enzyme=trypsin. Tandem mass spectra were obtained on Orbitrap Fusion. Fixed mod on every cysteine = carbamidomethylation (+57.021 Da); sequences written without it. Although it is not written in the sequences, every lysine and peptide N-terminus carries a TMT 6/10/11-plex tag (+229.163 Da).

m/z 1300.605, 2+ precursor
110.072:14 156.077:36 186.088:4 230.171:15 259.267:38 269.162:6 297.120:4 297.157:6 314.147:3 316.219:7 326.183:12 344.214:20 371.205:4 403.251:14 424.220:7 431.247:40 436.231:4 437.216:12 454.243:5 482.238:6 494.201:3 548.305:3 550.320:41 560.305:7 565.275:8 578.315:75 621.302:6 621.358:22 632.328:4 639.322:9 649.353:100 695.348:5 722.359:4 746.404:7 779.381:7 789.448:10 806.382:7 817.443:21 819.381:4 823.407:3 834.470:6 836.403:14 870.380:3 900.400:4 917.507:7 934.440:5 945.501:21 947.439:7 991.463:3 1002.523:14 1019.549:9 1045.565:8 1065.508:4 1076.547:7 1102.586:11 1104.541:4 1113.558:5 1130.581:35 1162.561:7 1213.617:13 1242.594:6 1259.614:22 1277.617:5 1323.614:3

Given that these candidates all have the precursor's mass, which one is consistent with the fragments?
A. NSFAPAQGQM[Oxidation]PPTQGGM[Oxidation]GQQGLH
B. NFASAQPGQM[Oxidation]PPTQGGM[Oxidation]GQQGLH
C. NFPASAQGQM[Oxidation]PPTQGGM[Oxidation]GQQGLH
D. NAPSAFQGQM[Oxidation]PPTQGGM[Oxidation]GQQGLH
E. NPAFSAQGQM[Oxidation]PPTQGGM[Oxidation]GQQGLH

A, sequence NSFAPAQGQM[Oxidation]PPTQGGM[Oxidation]GQQGLH. In terms of matched b and y ions, the counts are 17 for A, 13 for B, 14 for C, 13 for D and 14 for E.

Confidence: strong
Fragment ions: 156.08 y1, 269.16 y2, 326.18 y3, 454.24 y4, 639.32 y6, 900.40 y9, 1323.61 y13, 344.21 b1, 431.25 b2, 578.32 b3, 649.35 b4, 746.40 b5, 817.44 b6, 945.50 b7, 1002.52 b8, 1130.58 b9, 1277.62 b10, 436.23 y4-H2O, 437.22 y4-NH3, 565.28 y5-NH3, 722.36 y7-CH4SO, 779.38 y8-CH4SO, 836.40 y9-CH4SO, 1065.51 y11-CH4SO, 1162.56 y12-CH4SO, 560.31 b3-H2O, 632.33 b4-NH3, 1113.56 b9-NH3, 1213.62 b10-CH4SO, 1259.61 b10-H2O, 316.22 a1, 403.25 a2, 550.32 a3, 621.36 a4, 789.45 a6, 917.51 a7, 1102.59 a9, 186.09 internal QG, 297.16 internal PAQ, 314.15 internal QGQ, 424.22 internal PPTQ, 482.24 internal PAQGQ, 110.07 imm. H, 230.17 tag ion